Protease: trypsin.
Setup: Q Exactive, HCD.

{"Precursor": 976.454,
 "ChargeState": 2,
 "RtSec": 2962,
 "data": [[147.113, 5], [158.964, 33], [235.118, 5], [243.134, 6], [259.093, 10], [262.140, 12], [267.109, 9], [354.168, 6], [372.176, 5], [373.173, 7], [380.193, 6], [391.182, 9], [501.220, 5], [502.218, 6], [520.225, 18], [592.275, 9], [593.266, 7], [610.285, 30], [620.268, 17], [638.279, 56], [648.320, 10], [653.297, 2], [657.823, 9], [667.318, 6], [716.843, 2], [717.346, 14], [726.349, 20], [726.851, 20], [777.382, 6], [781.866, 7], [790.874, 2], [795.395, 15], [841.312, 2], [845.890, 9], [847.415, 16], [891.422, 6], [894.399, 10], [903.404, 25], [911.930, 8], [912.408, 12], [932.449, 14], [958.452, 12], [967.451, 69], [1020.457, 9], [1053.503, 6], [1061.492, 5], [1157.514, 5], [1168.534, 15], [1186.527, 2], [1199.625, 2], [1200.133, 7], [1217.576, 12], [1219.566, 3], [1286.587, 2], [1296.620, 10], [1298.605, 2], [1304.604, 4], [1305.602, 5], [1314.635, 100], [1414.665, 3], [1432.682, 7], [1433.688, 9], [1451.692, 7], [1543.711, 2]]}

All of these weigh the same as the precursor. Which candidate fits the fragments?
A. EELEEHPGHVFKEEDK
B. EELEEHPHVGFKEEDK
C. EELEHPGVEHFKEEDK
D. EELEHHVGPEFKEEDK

Selected: C, EELEHPGVEHFKEEDK.

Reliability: 99%
Peak assignments:
147.11: y1+
235.12: int. HP
243.13: int. EL
259.09: b2+
262.14: y2+
267.11: int. EH
354.17: b3-H2O+
372.18: b3+
373.17: y3-H2O+
380.19: int. LEH
391.18: y3+
501.22: b4+
502.22: y4-H2O+
520.23: y4+
610.29: a5+
620.27: b5-H2O+
638.28: b5+
648.32: y5+
657.82: y11++
667.32: int. PGVEHF
716.84: b12++
717.35: y12-H2O++
726.35: y12++
726.85: y12++ 13C
777.38: y6-H2O+
781.87: y13-H2O++
790.87: y13++
795.40: y6+
845.89: b14++
847.42: y14++
891.42: b8+
894.40: b15-H2O++
903.40: b15++
911.93: y15++
932.45: y7+
967.45: precursor-H2O++
1020.46: b9+
1061.49: y8+
1157.51: b10+
1217.58: y10+
1286.59: b11-H2O+
1296.62: y11-H2O+
1314.64: y11+
1414.67: b12-H2O+
1432.68: b12+
1433.69: y12-H2O+
1451.69: y12+
1543.71: b13-H2O+